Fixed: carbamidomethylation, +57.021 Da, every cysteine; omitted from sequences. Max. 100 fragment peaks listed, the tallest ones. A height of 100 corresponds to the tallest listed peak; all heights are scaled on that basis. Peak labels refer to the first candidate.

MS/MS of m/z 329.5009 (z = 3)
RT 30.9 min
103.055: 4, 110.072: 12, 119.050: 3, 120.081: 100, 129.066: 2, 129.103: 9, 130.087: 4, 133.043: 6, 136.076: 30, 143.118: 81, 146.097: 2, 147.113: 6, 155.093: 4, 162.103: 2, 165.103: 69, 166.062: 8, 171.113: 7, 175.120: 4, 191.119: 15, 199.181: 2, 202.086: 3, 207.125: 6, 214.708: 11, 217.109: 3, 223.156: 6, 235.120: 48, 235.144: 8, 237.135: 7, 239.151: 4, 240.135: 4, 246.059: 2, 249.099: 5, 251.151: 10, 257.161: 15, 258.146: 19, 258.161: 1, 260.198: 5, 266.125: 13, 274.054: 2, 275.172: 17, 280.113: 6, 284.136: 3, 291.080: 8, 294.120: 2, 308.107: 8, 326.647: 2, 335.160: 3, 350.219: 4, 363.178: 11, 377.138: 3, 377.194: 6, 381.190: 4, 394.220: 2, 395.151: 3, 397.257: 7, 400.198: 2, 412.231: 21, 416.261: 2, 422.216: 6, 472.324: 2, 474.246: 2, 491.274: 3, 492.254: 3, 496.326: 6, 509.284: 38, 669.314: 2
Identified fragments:
120.08,F immonium
143.12,a2
235.12,int(PH)
509.28,y4
412.23,y3
258.15,y2-NH3
275.17,y2
257.16,y2-H2O
266.13,int(HQ)
110.07,H immonium
363.18,int(PHQ)
129.10,y1-H2O
308.11,int(FC)
171.11,b2
147.11,y1
207.13,int(PH-CO)
133.04,C(cam) immonium
280.11,int(FC-CO)
130.09,y1-NH3
491.27,y4-H2O
492.25,y4-NH3
395.15,int(CPH)
335.16,y5++
669.31,y5
394.22,y3-H2O
326.65,y5-NH3++
Peptide candidates:
* GLFCPHQK - 0.99
Mods: only the fixed ones; Molecular formula: C44H67N13O11S; Monoisotopic mass: 985.4804 Da; Species: Homo sapiens; Measured neutral mass: 985.481 Da; Order taken from the database: G1-L2

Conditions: Experimental condition: material: SDS-PAGE gel band of immunoprecipitate; treatment: immunoprecipitation with monoclonal antibody; extract: antibody pull-down, in-gel digest. The proteins were cleaved with trypsin. The peptide ions were fragmented by HCD.